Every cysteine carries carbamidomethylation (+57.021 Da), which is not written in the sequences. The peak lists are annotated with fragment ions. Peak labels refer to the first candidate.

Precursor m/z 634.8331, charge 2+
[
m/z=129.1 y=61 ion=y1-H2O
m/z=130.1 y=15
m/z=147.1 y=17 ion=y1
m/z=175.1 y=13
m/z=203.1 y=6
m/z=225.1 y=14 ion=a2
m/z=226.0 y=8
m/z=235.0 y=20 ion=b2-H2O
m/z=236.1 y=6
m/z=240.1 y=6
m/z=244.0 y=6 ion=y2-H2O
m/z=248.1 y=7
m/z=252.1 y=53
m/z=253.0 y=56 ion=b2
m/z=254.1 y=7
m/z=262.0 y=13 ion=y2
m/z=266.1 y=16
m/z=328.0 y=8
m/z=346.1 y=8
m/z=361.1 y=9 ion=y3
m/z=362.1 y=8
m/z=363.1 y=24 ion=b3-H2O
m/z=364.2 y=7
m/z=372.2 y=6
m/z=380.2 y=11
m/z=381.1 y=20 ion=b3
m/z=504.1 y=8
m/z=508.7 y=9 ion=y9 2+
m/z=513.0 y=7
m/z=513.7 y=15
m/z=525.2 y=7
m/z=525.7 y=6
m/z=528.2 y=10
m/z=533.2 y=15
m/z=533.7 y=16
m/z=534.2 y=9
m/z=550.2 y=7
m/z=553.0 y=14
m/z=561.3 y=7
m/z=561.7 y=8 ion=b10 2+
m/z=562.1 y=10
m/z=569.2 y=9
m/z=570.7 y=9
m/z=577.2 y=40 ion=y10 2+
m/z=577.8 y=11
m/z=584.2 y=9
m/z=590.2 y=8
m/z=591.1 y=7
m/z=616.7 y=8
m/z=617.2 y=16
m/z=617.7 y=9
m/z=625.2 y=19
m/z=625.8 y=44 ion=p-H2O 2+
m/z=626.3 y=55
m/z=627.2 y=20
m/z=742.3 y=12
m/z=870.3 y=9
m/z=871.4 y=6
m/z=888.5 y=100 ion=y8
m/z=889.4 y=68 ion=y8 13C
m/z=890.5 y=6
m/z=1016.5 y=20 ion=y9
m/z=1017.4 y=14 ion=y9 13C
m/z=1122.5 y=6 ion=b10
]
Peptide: DHKPSNTKVDK - very high, 99%
Modified residues: none
Formula: C53H89N17O19
Monoisotopic mass: 1267.6521 Da
Matched intensity: 51%
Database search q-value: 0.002
Measured neutral mass: 1267.652 Da
Cleavage: one end was not made by the enzyme
Order not shown by the fragments: P4-K8

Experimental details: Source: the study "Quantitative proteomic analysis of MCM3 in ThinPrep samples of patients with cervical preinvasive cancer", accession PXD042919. The sample was taken from Homo sapiens. Experimental condition: material: cervical cytology cells (ThinPrep liquid-based sample); method: Orbitrap Fusion Lumos, DDA. Proteolysis was carried out with trypsin. Low-resolution MS/MS; allow 0.5 m/z on fragment masses.